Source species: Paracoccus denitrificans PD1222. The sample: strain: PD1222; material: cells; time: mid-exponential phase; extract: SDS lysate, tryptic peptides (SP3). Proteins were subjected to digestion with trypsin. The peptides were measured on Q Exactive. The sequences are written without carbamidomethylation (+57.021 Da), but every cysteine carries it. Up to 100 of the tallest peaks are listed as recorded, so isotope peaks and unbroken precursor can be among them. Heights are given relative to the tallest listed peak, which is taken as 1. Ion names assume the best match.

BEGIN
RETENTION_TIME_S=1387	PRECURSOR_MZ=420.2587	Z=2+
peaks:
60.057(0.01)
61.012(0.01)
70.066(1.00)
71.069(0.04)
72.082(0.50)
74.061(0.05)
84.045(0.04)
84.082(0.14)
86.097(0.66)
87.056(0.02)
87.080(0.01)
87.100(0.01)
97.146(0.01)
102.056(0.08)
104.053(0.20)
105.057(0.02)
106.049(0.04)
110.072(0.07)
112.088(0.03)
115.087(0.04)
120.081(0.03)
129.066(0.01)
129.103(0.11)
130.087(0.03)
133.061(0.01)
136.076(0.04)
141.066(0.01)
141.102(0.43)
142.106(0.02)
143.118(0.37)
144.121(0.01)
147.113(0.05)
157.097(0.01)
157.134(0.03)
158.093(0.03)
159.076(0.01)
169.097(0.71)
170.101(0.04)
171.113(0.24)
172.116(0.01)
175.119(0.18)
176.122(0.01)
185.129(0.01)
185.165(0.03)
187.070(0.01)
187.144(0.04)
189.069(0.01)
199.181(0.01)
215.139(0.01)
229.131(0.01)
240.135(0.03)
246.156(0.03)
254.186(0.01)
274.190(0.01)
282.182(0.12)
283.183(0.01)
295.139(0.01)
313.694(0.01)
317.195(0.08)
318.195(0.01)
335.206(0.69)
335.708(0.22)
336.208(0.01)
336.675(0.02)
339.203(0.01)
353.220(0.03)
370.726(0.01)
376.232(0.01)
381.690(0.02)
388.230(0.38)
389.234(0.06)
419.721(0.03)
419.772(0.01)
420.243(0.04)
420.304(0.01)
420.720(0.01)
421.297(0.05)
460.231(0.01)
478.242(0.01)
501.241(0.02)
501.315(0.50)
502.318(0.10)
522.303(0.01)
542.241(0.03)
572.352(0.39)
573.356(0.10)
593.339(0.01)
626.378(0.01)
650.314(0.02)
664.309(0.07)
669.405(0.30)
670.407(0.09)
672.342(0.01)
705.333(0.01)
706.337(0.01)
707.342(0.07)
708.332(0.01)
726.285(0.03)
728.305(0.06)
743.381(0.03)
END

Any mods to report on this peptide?
No.

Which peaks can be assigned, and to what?
70.066 -> imm(P); 71.069 -> imm(P)+i; 72.082 -> imm(V); 86.097 -> imm(L/I); 87.100 -> imm(L/I)+i; 112.088 -> imm(R-NH3); 141.102 -> AP-CO internal; 142.106 -> AP-CO internal+i; 143.118 -> a2; 144.121 -> a2+i; 157.134 -> AI-CO internal; 158.093 -> y1-NH3; 169.097 -> AP internal; 170.101 -> AP internal+i; 171.113 -> b2; 172.116 -> b2+i; 175.119 -> y1; 176.122 -> y1+i; 185.129 -> AI internal; 229.131 -> y2-NH3; 240.135 -> APA internal; 246.156 -> y2; 282.182 -> PAI internal; 283.183 -> PAI internal+i; 317.195 -> y3; 318.195 -> y3+i; 335.206 -> y7²⁺; 335.708 -> y7²⁺+i; 336.208 -> y7²⁺+2i; 339.203 -> b4; 353.220 -> APAI internal; 370.726 -> y8²⁺; 388.230 -> y4; 389.234 -> y4+i; 501.315 -> y5; 502.318 -> y5+i; 572.352 -> y6; 573.356 -> y6+i; 669.405 -> y7; 670.407 -> y7+i

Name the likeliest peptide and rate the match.
VAPAIAAAR [firm, 99%]